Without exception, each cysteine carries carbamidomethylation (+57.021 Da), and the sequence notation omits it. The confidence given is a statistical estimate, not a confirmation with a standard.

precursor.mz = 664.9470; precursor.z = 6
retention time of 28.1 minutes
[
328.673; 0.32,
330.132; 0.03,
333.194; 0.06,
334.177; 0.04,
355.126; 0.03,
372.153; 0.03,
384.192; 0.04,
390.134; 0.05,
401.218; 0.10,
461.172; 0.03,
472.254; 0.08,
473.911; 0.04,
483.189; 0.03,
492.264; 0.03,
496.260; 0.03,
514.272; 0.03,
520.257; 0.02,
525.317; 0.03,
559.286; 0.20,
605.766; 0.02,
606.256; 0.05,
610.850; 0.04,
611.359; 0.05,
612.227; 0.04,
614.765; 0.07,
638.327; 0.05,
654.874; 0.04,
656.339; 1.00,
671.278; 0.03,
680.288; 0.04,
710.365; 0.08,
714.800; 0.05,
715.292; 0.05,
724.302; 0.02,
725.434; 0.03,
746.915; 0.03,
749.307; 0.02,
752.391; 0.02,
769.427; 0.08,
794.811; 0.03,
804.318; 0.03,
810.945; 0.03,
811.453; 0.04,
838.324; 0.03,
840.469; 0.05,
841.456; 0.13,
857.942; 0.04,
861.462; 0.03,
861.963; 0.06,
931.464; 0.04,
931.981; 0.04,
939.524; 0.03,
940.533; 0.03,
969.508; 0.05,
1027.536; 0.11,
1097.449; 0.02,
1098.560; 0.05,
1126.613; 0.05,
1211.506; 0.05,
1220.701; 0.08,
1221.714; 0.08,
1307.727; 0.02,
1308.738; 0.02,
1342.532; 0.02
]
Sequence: [-17.0265]-QENQEAEREGGMSCSCSSGSGEASAGLM[+15.9949]EEALPSAPER
Certainty: 85%
Alternative assignments: [-17.0265]-QENQEAEREGGM[+15.9949]SCSCSSGSGEASAGLMEEALPSAPER (5%)
These differ only in where the modification sits.
Mass error: +5.9 ppm | Share of listed intensity explained: 57% | Bonds covered: 15 of 37 | Protein: Prolyl hydroxylase EGLN2 (EGLN2, Q96KS0) | Residues: 139-176 | Protein's organism: Homo sapiens
Marked peaks, taking the likeliest candidate: 328.673 y6++, 330.132 int EAE, 355.126 b3, 372.153 int ENQ, 384.192 y3-NH3, 401.218 y3, 472.254 y4, 483.189 b4, 559.286 y5, 606.256 b11++, 612.227 b5, 638.327 y6-H2O, 656.339 y6, 715.292 b13++, 752.391 y7-NH3, 769.427 y7, 840.469 y8, 969.508 y9, 1097.449 b9, 1098.560 y10, 1211.506 b11, 1342.532 b12

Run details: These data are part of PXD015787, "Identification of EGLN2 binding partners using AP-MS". The specimen is from Homo sapiens. Sample details: material: cell lysate GST pull-down; extract: GST affinity purification, tryptic peptides. The sample was digested using trypsin. Fragmentation by HCD; spectra measured on Q Exactive.